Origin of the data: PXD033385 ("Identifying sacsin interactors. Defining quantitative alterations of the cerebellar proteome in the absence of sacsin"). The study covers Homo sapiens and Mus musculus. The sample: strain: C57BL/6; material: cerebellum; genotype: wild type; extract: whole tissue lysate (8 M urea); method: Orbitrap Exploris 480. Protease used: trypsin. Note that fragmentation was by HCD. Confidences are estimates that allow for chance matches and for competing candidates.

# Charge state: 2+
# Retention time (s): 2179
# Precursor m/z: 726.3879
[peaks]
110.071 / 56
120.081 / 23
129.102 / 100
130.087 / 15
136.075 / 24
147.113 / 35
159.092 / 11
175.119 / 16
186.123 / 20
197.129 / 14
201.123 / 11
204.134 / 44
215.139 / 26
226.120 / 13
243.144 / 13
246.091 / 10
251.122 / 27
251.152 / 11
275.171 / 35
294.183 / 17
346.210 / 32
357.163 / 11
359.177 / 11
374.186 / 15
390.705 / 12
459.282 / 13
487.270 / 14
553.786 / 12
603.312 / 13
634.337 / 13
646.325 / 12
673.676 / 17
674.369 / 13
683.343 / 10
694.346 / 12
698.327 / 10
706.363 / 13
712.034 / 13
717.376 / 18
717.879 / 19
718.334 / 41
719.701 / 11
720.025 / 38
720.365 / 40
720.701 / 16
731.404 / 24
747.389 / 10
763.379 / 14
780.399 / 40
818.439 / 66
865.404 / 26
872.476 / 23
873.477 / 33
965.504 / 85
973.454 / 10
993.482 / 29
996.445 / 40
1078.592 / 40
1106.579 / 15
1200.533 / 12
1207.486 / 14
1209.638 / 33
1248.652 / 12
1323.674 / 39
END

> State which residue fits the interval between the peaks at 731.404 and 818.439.
They sit 87.035 apart, and that matches serine (S) (residue mass 87.032).

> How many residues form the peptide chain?
14 residues.

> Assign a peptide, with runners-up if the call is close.
  KNMLFSGTNIAAGK	99%

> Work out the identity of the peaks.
{"120.081": "imm F", "129.102": "y1-18", "130.087": "y1-17", "147.113": "y1", "186.123": "y2-18", "204.134": "y2", "226.120": "b2-17", "243.144": "b2", "246.091": "internal NM", "275.171": "y3", "346.210": "y4", "357.163": "b3-17", "359.177": "internal NML", "374.186": "b3", "487.270": "b4", "553.786": "b10^2", "634.337": "b5", "717.376": "precursor-18^2", "717.879": "precursor-17^2", "731.404": "y8", "818.439": "y9", "965.504": "y10", "993.482": "b9", "1078.592": "y11", "1209.638": "y12", "1248.652": "b12", "1323.674": "y13"}

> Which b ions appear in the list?
b2, b3, b4, b5, b9, b10 and b12.

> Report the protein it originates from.
Sarcoplasmic/endoplasmic reticulum calcium ATPase 1 (ATP2A1, O14983, Homo sapiens), residues 205 to 218 (not unique: other genes encoding it, 3).

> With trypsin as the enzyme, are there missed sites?
After K1; 1 in total.